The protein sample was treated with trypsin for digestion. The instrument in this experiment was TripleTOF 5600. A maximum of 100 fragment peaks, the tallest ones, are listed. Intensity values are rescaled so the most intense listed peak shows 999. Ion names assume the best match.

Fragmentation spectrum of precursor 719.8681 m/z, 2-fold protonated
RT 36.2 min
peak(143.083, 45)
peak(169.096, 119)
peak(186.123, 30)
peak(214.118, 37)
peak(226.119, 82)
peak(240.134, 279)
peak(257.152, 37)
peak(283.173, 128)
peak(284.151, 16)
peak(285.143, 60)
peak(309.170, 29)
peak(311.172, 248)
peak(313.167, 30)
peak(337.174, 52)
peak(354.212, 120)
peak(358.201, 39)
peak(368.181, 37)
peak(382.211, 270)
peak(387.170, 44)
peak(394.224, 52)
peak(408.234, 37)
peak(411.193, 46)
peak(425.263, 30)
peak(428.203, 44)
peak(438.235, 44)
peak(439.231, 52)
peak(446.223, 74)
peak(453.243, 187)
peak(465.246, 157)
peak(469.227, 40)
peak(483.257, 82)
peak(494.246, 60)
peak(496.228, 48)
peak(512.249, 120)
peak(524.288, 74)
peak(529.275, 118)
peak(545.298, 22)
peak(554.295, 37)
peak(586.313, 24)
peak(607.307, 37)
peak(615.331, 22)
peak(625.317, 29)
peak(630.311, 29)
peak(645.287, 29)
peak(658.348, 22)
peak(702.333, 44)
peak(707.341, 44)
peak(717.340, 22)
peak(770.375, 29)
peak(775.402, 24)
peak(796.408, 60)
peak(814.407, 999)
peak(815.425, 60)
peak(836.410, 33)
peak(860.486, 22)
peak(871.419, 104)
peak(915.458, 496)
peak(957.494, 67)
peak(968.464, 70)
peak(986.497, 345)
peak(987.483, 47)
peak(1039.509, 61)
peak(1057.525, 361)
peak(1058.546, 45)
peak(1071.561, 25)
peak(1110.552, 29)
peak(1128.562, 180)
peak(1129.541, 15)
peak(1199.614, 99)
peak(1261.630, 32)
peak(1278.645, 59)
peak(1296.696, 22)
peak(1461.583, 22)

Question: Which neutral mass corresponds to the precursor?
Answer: Applying (m/z − 1.00728) × 2 yields 1437.722 Da.

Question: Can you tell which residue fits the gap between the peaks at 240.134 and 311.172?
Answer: Gap 71.038: alanine (A), residue mass 71.037.

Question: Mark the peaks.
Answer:
mz,ion
529.275,y4+
630.311,y5+
717.340,y6+
814.407,y7+
915.458,y8+
986.497,y9+
1057.525,y10+
1128.562,y11+
1199.614,y12+
143.083,b2+
240.134,b3+
311.172,b4+
382.211,b5+
453.243,b6+
524.288,b7+
512.249,y4-NH3+
796.408,y7-H2O+
968.464,y9-H2O+
1039.509,y10-H2O+
1110.552,y11-H2O+
1278.645,y13-H2O+
354.212,a5+
214.118,int(AAA)
226.119,int(PQ)
483.257,int(PAAAAT)

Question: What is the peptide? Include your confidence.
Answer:
* AAPAAAATPSTPQER (0.99)